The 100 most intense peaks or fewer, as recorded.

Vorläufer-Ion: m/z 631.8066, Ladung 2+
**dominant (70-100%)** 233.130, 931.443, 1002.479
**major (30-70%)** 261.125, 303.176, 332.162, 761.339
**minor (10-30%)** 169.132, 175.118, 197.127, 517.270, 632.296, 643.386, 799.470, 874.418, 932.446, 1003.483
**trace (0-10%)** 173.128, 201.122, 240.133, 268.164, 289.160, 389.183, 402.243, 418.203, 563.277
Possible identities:
- M[Oxidation]LAGLEDVN[Deamidated]AGR (near certain, 99%)
Mods: oxidation on M1 and deamidation on N9 | Formula: C51H87N15O20S | Mass error: +1.1 ppm | Bond coverage: 8 of 11 | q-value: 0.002 | Observed mass: 1261.599 Da
Matched peaks:
mz,ion
175.118,y1
303.176,y3
418.203,y4
517.270,y5
761.339,y7
874.418,y8
931.443,y9
1002.479,y10
261.125,b2
332.162,b3
389.183,b4
197.127,b2-CH4SO
268.164,b3-CH4SO
233.130,a2
932.446,y9 isotope
1003.483,y10 isotope

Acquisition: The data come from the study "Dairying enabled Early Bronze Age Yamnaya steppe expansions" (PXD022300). Recorded for this sample: organism: Homo sapiens; material: dental calculus (ancient). Cleaved with trypsin. The mass spectrometer was Q Exactive HF.